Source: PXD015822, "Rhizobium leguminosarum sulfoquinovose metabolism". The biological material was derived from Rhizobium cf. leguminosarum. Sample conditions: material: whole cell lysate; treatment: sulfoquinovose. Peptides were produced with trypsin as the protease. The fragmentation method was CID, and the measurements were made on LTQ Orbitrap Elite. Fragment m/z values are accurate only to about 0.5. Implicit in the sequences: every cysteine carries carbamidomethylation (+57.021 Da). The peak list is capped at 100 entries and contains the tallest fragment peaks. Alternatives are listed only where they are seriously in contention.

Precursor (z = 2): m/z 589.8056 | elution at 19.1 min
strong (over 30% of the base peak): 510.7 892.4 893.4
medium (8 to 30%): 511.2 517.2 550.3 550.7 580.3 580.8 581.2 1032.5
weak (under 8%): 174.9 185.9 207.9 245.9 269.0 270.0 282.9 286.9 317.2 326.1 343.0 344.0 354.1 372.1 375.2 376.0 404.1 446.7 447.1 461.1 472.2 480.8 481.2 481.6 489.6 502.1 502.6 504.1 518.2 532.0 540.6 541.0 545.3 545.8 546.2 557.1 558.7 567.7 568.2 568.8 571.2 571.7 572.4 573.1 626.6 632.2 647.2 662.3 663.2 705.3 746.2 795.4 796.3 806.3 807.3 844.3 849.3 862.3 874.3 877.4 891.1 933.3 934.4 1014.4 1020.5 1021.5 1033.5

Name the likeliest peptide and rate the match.
GTKPYDAEAVK
Est. probability: 99%

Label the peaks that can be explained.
{"317.2": "y3 +AVK", "517.2": "y5 +AE", "795.4": "y7 +YD", "892.4": "y8 +P", "446.7": "y8^2", "1020.5": "y9 +K", "510.7": "y9^2", "662.3": "b6", "862.3": "b8 +AE", "933.3": "b9 +A", "1032.5": "b10 +V", "874.3": "y8-H2O", "269.0": "b3-H2O", "580.8": "precursor-H2O^2", "518.2": "y5+i", "663.2": "b6+i", "796.3": "y7+i", "893.4": "y8+i", "934.4": "b9+i", "1021.5": "y9+i", "1033.5": "b10+i"}

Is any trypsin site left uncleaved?
No missed sites.

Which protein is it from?
Cytochrome C556 (A4U53_12705, A0A179BYD3, Rhizobium leguminosarum), residues 50 to 60; the same sequence is also encoded elsewhere (other genes: 9).

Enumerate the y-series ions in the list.
y3, y5, y7, y8 and y9.

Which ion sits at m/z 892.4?
m/z 892.4 corresponds to y8, i.e. the last 8 residues (PYDAEAVK), charge 1+.